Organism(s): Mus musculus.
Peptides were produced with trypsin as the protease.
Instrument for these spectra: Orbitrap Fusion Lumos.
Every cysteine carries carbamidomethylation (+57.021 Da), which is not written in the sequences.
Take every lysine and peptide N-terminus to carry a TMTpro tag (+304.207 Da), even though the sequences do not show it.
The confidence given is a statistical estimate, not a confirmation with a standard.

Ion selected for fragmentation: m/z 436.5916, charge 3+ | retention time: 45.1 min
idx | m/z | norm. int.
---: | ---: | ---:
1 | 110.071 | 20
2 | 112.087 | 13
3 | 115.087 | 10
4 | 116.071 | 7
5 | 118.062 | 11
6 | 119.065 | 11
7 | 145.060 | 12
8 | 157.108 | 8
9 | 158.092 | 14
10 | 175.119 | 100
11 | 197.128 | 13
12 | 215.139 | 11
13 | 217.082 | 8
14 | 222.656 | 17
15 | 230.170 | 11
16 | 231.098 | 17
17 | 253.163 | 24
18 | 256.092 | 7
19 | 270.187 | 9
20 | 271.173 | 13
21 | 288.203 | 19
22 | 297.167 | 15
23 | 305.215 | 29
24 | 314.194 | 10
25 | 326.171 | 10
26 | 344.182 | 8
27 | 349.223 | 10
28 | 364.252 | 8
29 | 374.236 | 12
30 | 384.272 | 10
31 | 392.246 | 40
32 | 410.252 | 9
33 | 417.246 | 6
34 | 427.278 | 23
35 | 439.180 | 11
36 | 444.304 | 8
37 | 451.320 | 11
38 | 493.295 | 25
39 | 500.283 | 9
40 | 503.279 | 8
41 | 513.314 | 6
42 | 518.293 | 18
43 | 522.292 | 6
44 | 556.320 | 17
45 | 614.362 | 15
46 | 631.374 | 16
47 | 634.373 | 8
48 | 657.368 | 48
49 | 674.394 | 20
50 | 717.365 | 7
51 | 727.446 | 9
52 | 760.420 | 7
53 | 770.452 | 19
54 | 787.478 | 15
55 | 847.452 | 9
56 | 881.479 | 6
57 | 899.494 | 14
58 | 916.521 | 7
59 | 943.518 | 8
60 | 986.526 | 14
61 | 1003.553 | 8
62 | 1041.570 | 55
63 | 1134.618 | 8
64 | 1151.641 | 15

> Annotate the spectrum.
112.09	imm. R-NH3
157.11	y1-H2O+
158.09	y1-NH3+
175.12	y1+
197.13	internal-IT-H2O
215.14	internal-IT
222.66	y3++
231.10	internal-TE
305.22	whole tag
314.19	y2-NH3+
326.17	internal-EIT-H2O
344.18	internal-EIT
364.25	a1+
392.25	b1+
427.28	y3-NH3+
444.30	y3+
493.30	a2+
500.28	internal-TELR
503.28	b2-H2O+
556.32	y4-NH3+
634.37	b3+
657.37	y5-NH3+
674.39	y5+
770.45	y6-NH3+
787.48	y6+
899.49	y7-NH3+
916.52	y7+

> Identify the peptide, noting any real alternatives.
SEITELRR, 99%

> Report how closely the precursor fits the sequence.
The calculated m/z comes out at 436.5916, for an error of 0.0 ppm.

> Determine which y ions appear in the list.
y1, y3, y5, y6 and y7.